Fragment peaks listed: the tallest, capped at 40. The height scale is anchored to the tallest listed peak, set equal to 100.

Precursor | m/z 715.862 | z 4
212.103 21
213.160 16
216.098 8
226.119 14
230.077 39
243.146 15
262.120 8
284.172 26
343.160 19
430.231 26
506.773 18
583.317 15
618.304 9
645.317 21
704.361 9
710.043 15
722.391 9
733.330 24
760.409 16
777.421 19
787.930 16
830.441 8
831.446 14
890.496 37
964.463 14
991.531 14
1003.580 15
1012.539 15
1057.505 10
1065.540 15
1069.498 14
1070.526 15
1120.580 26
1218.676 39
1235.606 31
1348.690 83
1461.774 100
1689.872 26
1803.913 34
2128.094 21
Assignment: (carb)-DAFNKNPNLDNLLLDDFFKDAIHK
Probability correct: 0.35
Neutral mass: 2859.419 Da
Peaks accounted for:
* 284.172 = y2 +HK
* 583.317 = y5 +DAI
* 1120.580 = y9
* 1235.606 = y10 +D
* 618.304 = y10++
* 1348.690 = y11 +L
* 1461.774 = y12 +L
* 787.930 = y13++ +L
* 1803.913 = y15 +DN
* 2128.094 = y18 +PNL
* 710.043 = y18+++
* 230.077 = b2 +(carb)-DA
* 733.330 = b6
* 1057.505 = b9 +PNL
* 722.391 = y12-H2O++
* 212.103 = int. NP
* 243.146 = int. NK
* 262.120 = int. FN
* 343.160 = int. NLD

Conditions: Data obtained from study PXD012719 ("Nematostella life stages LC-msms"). The sample under study is from Nematostella vectensis. The sample was digested using trypsin. What were the spectra measured on? Q Exactive. Multiply charged fragments may be listed at their singly charged m/z, since the data were charge-deconvoluted.